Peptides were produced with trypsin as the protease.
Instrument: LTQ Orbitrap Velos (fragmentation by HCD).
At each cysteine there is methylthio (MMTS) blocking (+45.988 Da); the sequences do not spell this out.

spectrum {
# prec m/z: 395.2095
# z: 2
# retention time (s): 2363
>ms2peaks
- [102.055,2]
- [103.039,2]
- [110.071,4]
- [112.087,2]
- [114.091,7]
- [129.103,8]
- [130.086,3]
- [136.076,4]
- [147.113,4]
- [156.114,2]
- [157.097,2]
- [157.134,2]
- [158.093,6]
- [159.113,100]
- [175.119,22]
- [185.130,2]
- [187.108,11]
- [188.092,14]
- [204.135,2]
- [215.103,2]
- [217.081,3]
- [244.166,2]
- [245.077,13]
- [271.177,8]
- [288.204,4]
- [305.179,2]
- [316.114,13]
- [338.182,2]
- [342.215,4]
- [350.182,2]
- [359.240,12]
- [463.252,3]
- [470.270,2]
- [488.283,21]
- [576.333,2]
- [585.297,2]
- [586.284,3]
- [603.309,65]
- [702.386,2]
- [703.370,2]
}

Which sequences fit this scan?
SVDEALR, probability 0.99

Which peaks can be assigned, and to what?
y1 175.119, y2 288.204, y3 359.240, y4 488.283, y5 603.309, b2 187.108, y1-NH3 158.093, y2-NH3 271.177, y3-NH3 342.215, y4-H2O 470.270, y5-H2O 585.297, y5-NH3 586.284, a2 159.113, internal AL-CO 157.134, internal AL 185.130, internal VD 215.103, internal DE-CO 217.081, internal DE 245.077, internal DEA 316.114, imm E 102.055, imm R-NH3 112.087